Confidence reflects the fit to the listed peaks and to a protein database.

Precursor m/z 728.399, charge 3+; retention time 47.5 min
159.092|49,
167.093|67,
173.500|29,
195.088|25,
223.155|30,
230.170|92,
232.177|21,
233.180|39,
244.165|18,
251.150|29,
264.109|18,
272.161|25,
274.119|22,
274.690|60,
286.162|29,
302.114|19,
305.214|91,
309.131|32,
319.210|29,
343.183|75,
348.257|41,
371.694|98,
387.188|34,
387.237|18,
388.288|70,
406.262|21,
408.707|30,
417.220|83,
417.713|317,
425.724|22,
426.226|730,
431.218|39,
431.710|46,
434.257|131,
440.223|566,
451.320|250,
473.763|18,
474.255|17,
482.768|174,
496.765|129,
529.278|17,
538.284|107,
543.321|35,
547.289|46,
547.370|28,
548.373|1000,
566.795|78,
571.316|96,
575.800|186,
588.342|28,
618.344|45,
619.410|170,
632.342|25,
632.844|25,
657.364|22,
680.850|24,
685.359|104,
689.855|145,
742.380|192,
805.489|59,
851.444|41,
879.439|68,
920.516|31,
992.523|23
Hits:
1) (+304.21)-EHNGHITGIDWAPK(+304.21) [99%]
Mods: a TMTpro tag on the N-terminus and a TMTpro tag on K14; Chemical formula: C86[13C]14H153N23[15N]4O27; Backbone bonds with an ion: 13 of 13; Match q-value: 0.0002; From protein: Actin-related protein 2/3 complex subunit 1A (Arpc1a, Q99PD4); Measured neutral mass: 2182.175 Da; Order taken from the database: none
Matched peaks: y2 at 548.373; b5++ at 440.223; y1 at 451.320; b4 at 742.380; b8++ at 575.800; y3 at 619.410; b10++ at 689.855; b1 at 434.257; b6++ at 496.765; b7-H2O++ at 538.284; b3 at 685.359; b4++ at 371.694; b2 at 571.316; tag ion at 305.214; b8-H2O++ at 566.795; b3++ at 343.183; b5 at 879.439; internal-GH-CO at 167.093; y2++ at 274.690; y4 at 805.489; W immonium at 159.092; b7++ at 547.289; b5-NH3++ at 431.710; a5 at 851.444; b5-H2O++ at 431.218; a2 at 543.321; internal-TGID at 387.188; internal-HNG at 309.131; y5 at 920.516; internal-HI-CO at 223.155; b2++ at 286.162; internal-HI at 251.150; internal-ITG at 272.161; b9++ 13C at 632.844; b9++ at 632.342; internal-GH at 195.088; b10-H2O++ at 680.850; b6 at 992.523; internal-DW-CO at 274.119; a3 at 657.364; a1 at 406.262; internal-DW at 302.114

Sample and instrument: Biological source: Rattus norvegicus. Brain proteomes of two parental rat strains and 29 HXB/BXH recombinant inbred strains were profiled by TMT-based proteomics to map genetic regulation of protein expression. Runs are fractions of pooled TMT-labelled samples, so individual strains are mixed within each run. Sample details: material: whole brain. Enzyme: trypsin. Note that the data were acquired on Orbitrap Fusion with HCD fragmentation.